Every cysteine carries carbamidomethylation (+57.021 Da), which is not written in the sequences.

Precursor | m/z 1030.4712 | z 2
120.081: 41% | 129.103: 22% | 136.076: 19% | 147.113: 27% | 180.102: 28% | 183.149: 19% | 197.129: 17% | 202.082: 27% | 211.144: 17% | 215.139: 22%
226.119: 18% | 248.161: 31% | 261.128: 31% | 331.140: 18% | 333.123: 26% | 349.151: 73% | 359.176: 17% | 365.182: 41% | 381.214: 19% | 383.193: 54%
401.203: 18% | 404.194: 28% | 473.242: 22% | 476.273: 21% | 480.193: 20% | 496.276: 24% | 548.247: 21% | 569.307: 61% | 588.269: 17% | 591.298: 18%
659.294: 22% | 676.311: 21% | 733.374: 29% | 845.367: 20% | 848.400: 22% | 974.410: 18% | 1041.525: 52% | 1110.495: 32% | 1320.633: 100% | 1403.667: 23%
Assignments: 147.113 (y(1) +K), 848.400 (y(8)), 1110.495 (y(10) +FD), 1320.633 (y(12) +PI), 349.151 (b(3) +FSN), 480.193 (b(4) +M), 129.103 (y(1)-H2O), 1403.667 (y(13)-CH4SO), 331.140 (b(3)-H2O), 676.311 (b(6)-CH4SO), 333.123 (int(SNM)), 359.176 (int(NML)), 473.242 (int(PIFD)), 120.081 (imm(F))
Assignment: FSNMLM[Oxidation]PIFDEAADEVSK
Match confidence: 0.90
PTMs: oxidation on M6
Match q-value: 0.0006
Source protein: Endoplasmic reticulum resident protein 44 isoform X2 (LOC113504396, A0A7E5WP10)
Residues: 160-177
Species: Trichoplusia ni
Residues the ladder does not order: F1-N3, L5-M6, P7-I8, F9-D10, E11-S17

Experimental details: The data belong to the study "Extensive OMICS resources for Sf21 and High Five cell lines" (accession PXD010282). The study covers Spodoptera frugiperda and Trichoplusia ni. Sample details: strain: Sf21; material: cells; extract: tryptic peptides, high pH reversed-phase prefractionated; method: MaxQuant Andromeda peak list, HCD FTMS. Protein digestion was performed with trypsin. These are deconvoluted peaks, so an ion of higher charge, the precursor included, can appear at its 1+ m/z.